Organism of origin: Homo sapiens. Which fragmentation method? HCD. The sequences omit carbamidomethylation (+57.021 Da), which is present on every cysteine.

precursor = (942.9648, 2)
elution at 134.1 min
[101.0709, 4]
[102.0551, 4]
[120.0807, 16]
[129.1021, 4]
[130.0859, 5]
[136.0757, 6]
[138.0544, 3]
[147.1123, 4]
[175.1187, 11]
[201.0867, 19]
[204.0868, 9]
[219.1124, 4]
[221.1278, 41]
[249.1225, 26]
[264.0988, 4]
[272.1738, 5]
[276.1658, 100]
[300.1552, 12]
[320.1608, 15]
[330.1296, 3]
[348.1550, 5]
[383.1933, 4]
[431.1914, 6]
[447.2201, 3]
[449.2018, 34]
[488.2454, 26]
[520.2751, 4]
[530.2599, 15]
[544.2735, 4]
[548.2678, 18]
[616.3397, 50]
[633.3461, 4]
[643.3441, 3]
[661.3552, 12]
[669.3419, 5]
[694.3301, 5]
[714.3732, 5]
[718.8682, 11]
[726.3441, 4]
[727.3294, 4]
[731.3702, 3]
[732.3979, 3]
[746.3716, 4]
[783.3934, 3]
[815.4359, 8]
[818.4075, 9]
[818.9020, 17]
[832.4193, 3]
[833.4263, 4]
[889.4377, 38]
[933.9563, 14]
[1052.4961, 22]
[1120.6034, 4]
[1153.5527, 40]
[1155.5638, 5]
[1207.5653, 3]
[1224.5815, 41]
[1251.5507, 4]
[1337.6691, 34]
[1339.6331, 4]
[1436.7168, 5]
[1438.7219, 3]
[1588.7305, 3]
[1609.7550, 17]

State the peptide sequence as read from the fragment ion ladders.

The precursor ion (m/z 942.9648, charge 2+) has a neutral mass of 1883.915 Da.

y ladder from the C-terminus, baseline water + proton = 19.018:
y1 175.1187: +156.1009 = R
y2 276.1658: +101.0471 = T
y4 488.2454: +212.0796 = a gap consistent with D + P
y5 616.3397: +128.0943 = K
y6 731.3702: +115.0305 = D
y7 832.4193: +101.0491 = T
y8 889.4377: +57.0184 = G
y9 1052.4961: +163.0584 = Y
y10 1153.5527: +101.0566 = T
y11 1224.5815: +71.0288 = A
y12 1337.6691: +113.0876 = L/I
From: last y ion; to: whole peptide (MH+); difference: 547.25 = residues not identified by this step

From a start of one proton (1.007), the b ions read from the N-terminal end:
b2 249.1225: +248.1152 = a gap consistent with F + T
b3 320.1608: +71.0383 = A
b4 449.2018: +129.0410 = E
b5 548.2678: +99.0660 = V
b6 661.3552: +113.0874 = L/I
b7 732.3979: +71.0427 = A
b8 833.4263: +101.0284 = T
b(n) 1609.7550: +776.3287 = residues not identified by this step
The last b ion falls 257.16 short of MH+ minus water, which corresponds to a gap consistent with E + K, or R + T

From these steps alone: {248.1152}AEVLATYGTDK{212.0796}TR. Mass does not tell L from I, so L stands for either.

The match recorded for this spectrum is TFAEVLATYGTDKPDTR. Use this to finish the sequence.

248.1152 = TF (calculated 248.116)
212.0796 = PD (calculated 212.080)
Whole peptide: calculated 1883.927 Da, measured 1883.915.

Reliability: high, 99%
Peak identities: 276.17: y2 | 616.34: y5 | 1224.58: y11 | 221.13: a2 | 1153.55: y10 | 889.44: y8 | 1337.67: y12 | 449.20: b4 | 488.25: y4 | 249.12: b2 | 1052.50: y9 | 201.09: int AE | 548.27: b5 | 818.90: y15 2+ | 1609.76: b15 | 120.08: Imm-F | 320.16: b3 | 530.26: b5-H2O | 933.96: precursor-H2O 2+ | 661.36: b6 | 300.16: int AEV | 175.12: y1 | 718.87: y13 2+ | 815.44: b8-H2O | 136.08: Imm-Y | 431.19: b4-H2O | 348.16: int FAE | 1436.72: y13 | 714.37: b7-H2O | 669.34: y12 2+ | 520.28: a5 | 102.06: Imm-E | 833.43: b8 | 219.11: int FA | 832.42: y7 | 1207.57: y11-NH3 | 783.39: y14 2+ | 732.40: b7 | 447.22: int FAEV | 643.34: b6-H2O | 731.37: y6